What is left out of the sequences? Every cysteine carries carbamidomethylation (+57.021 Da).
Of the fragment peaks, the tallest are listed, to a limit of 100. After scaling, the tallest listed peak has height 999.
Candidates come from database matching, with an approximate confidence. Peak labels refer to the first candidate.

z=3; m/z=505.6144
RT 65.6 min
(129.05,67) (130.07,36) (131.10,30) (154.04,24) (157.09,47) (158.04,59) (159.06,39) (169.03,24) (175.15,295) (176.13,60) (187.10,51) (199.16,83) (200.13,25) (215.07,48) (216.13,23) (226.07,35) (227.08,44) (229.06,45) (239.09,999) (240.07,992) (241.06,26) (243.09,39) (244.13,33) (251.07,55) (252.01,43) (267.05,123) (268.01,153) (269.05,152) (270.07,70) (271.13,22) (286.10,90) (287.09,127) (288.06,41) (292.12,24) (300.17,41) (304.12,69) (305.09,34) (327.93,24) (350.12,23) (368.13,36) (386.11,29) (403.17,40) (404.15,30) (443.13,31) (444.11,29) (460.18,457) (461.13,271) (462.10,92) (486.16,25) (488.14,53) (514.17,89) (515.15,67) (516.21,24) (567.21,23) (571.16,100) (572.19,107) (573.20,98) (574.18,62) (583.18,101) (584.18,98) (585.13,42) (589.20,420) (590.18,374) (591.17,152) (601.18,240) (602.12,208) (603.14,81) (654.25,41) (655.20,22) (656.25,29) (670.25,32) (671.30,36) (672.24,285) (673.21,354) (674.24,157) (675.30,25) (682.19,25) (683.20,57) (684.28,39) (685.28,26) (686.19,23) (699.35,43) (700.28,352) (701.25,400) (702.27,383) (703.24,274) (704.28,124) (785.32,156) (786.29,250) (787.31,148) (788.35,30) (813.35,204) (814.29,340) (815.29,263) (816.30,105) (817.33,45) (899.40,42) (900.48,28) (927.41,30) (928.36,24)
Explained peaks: 158.04 -> y1-NH3, 175.15 -> y1, 268.01 -> b2-H2O, 286.10 -> b2, 287.09 -> y2-NH3, 304.12 -> y2, 368.13 -> b3-NH3, 386.11 -> y3-NH3, 403.17 -> y3, 443.13 -> y4-NH3, 460.18 -> y4, 514.17 -> b4, 571.16 -> y5-H2O, 572.19 -> y5-NH3, 583.18 -> b5-H2O, 589.20 -> y5, 601.18 -> b5, 700.28 -> b6, 813.35 -> b7
Peptide: ERVESVLIEGVER
Estimated confidence: near certain, 99%
Formula: C64H111N19O23 | Theoretical neutral mass: 1513.8100 Da | Precursor mass error: +7.5 ppm | Explained intensity: 25% | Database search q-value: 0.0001 | From protein: Conserved structural protein (ORF84, F1D1A6) | Position in protein: 397-409 | Neutral mass: 1513.821 Da

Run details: The study's record names Vibrio cholerae O1 biovar El Tor str. N16961 and Vibrio phage ICP1_2006_E. Virions purified by micellar extraction, centrifugation and gel filtration; pooled fractions run on SDS-PAGE, lanes cut and trypsin digested in gel; nanoLC C18 140-min gradient, Orbitrap Fusion Lumos data-dependent top-20 MS/MS; PEAKS search. The peptides come from proteins digested with trypsin. Spectra were acquired by HCD fragmentation; the instrument was Orbitrap Fusion Lumos. Fragment tolerance: 0.5 m/z.